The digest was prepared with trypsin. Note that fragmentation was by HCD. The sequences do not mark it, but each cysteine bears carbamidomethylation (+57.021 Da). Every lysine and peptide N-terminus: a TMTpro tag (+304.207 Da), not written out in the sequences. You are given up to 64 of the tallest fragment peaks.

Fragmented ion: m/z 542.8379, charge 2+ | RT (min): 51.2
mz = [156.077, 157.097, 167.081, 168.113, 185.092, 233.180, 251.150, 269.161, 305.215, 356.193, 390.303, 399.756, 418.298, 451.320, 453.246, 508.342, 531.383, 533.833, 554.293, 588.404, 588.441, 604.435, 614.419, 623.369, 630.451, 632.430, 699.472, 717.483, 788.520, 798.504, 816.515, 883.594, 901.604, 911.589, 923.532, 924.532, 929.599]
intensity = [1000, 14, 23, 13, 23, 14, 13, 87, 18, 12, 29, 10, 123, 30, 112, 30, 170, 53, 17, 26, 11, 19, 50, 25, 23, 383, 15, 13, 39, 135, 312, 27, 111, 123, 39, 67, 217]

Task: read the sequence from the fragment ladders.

At charge 2+, a precursor m/z of 542.8379 gives a neutral mass of 1083.661 Da.

y ladder, read from the C-terminal end, beginning with water plus a proton (19.018):
y1 156.077: +137.059 = H
y2 269.161: +113.084 = L/I
y3 356.193: +87.032 = S
y4 453.246: +97.053 = P
y5 554.293: +101.047 = T
Mass difference, last y ion to MH+: 530.38 = tentatively L/I + L/I, after taking off the terminal +304.21

Series: b; read from: N-terminus; start: a proton (1.007):
b1 418.298: +417.291 = L/I with the terminal +304.21
b2 531.383: +113.085 = L/I
b3 632.430: +101.047 = T
b5 816.515: +184.085 = possibly P + S
b6 929.599: +113.084 = L/I
From the end of the b ladder to the whole peptide (MH+, less water): 137.06 = H

Answer: the peptide is LLTPSIH, with calculated mass 1083.661 Da. The ladders do not distinguish L from I.

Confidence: high, 99%
Peak identities:
156.077 y1
157.097 internal-PS-CO
167.081 internal-PS-H2O
185.092 internal-PS
251.150 y2-H2O
269.161 y2
305.215 whole tag
356.193 y3
390.303 a1
418.298 b1
453.246 y4
531.383 b2
533.833 precursor-H2O++
554.293 y5
604.435 a3
614.419 b3-H2O
632.430 b3
788.520 a5
798.504 b5-H2O
816.515 b5
901.604 a6
911.589 b6-H2O
929.599 b6